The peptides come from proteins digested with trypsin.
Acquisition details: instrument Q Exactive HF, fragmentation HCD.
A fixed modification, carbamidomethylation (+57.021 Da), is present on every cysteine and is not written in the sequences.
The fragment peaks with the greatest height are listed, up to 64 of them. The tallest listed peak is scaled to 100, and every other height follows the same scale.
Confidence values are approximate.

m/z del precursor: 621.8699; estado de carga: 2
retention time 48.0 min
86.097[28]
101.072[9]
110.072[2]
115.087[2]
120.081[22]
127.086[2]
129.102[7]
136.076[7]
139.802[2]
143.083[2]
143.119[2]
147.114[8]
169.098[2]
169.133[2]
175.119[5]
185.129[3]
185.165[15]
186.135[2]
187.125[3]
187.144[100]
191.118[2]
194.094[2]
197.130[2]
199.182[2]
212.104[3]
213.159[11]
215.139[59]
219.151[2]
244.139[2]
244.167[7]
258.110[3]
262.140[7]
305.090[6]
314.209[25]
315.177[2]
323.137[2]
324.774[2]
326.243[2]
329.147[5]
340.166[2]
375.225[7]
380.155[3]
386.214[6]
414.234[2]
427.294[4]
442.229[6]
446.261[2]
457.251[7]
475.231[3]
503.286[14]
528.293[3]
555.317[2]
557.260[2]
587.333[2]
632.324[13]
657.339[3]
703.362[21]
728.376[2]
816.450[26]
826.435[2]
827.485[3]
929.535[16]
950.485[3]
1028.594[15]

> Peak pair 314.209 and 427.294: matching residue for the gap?
A gap of 113.085 fits leucine or isoleucine (L/I), residue mass 113.084.

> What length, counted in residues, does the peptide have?
Residue count: 12.

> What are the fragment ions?
147.11 is y1 | 262.14 is y2 | 375.23 is y3 | 446.26 is y4 | 503.29 is y5 | 632.32 is y6 | 703.36 is y7 | 816.45 is y8 | 929.54 is y9 | 1028.59 is y10 | 215.14 is b2 | 314.21 is b3 | 427.29 is b4 | 129.10 is y1-H2O | 197.13 is b2-H2O | 187.14 is a2 | 185.13 is int. IA | 185.17 is int. IV-CO | 213.16 is int. IV | 258.11 is int. AEG | 326.24 is int. IVI | 329.15 is int. AEGA | 86.10 is imm L/I

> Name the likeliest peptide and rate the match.
1) TIVIIAEGALDK (confident, 99%)

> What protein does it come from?
ATP-dependent 6-phosphofructokinase (SMACR_01314, A0A8S8ZWE2), residues 306 to 317.

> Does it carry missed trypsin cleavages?
None.

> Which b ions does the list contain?
b2, b3 and b4.